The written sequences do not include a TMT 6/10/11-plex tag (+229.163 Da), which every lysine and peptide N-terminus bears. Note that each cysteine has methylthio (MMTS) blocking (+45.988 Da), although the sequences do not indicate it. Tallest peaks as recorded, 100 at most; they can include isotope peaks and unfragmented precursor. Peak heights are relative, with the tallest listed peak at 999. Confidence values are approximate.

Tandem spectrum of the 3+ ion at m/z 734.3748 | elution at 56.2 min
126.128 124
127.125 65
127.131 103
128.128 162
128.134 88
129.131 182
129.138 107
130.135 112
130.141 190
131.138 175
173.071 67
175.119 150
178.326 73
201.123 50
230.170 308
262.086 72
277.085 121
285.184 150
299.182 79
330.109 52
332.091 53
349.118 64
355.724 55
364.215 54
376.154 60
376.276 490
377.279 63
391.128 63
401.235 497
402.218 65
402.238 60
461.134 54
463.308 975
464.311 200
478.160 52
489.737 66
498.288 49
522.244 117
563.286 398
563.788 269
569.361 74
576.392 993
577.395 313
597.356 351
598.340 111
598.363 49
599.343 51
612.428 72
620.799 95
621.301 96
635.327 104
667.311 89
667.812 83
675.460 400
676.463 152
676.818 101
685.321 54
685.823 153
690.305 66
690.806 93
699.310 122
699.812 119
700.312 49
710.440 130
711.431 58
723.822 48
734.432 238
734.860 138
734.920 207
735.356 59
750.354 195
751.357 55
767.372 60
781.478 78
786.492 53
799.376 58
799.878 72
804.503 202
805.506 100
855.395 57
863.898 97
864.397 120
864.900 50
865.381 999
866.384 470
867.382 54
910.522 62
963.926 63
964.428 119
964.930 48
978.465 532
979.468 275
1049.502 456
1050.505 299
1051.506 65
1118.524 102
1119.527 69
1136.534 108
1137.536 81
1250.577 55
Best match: M[Dioxidation]EIDDLASNM[Oxidation]EVISK (confidence 90%)
PTMs: dioxidation on M1 and oxidation on M10
Chemical formula: C86[13C]8H159N19[15N]2O34S2
Calculated mass: 2200.1009 Da
Precursor mass error: +0.8 ppm
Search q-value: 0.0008
Source protein: Myosin-1 (Myh1, Q5SX40)
Species: Mus musculus
Precursor neutral mass: 2200.103 Da
Assigned peaks: 126.128 -> tag reporter, 127.125 -> tag reporter, 127.131 -> tag reporter, 128.128 -> tag reporter, 128.134 -> tag reporter, 129.131 -> tag reporter, 129.138 -> tag reporter, 130.135 -> tag reporter, 130.141 -> tag reporter, 131.138 -> tag reporter, 201.123 -> int. IS, 230.170 -> cleaved tag, 262.086 -> int. NM[Oxidation], 277.085 -> int. M[Oxidation]E, 349.118 -> int. SNM[Oxidation], 376.154 -> int. M[Oxidation]EV, 376.276 -> y1, 377.279 -> y1 iso1, 391.128 -> int. NM[Oxidation]E, 463.308 -> y2, 464.311 -> y2 iso1, 478.160 -> int. SNM[Oxidation]E, 522.244 -> b2, 576.392 -> y3, 577.395 -> y3 iso1, 635.327 -> b3, 675.460 -> y4, 676.463 -> y4 iso1, 750.354 -> b4, 751.357 -> b4 iso1, 786.492 -> y5-H2O, 804.503 -> y5, 805.506 -> y5 iso1, 865.381 -> b5, 866.384 -> b5 iso1, 867.382 -> b5 iso2, 978.465 -> b6, 979.468 -> b6 iso1, 1049.502 -> b7, 1050.505 -> b7 iso1, 1051.506 -> b7 iso2, 1118.524 -> b8-H2O, 1119.527 -> b8-H2O iso1, 1136.534 -> b8, 1137.536 -> b8 iso1, 1250.577 -> b9

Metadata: Sample: Mus musculus. Sample details: strain: C57BL/6J; material: quadriceps muscle; extract: TiO2 phosphopeptide enrichment (acetyl-lysine flow-through); sex: male; mixed groups: young, aged, aged + Corylin, pooled reference. The peptides come from proteins digested with trypsin. Instrument used: Orbitrap Fusion Lumos.